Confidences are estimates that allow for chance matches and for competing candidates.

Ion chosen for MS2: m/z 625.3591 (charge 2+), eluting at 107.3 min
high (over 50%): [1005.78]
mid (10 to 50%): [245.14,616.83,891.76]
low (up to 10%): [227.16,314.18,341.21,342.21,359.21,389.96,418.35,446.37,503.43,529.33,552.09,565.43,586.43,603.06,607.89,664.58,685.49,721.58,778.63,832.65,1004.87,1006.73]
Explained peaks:
227.16  y2-H2O+
245.14  y2+
342.21  y3-NH3+
359.21  y3+
565.43  b2+
586.43  y6+
616.83  precursor-H2O++
664.58  b3+
721.58  b4+
778.63  b5+
891.76  b6+
1005.78  b7+
1006.73  b7+ isotope
First choice: (tmtpro)-IFVGGLNPE
Est. probability: 99%
Other possibilities: nothing close
Chemical formula: C52[13C]7H93N11[15N]2O16; Monoisotopic mass: 1248.7039 Da; Error: -0.2 ppm; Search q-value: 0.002; Taxon: Homo sapiens; Peptide ends: one end was not made by the enzyme; Order not fixed by the main ion series: I1-F2, P8-E9

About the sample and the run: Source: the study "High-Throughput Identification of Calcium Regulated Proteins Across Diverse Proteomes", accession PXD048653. The sample was sourced from Homo sapiens. Recorded for this sample: strain: HEK293T; material: cell lysate, soluble fraction after heating; treatment: thermal gradient 42-62 °C (PISA). The proteins had been digested by trypsin. MS instrument: Orbitrap Eclipse | fragmentation: CID. Fragment masses are of low resolution, good to about 0.5 m/z.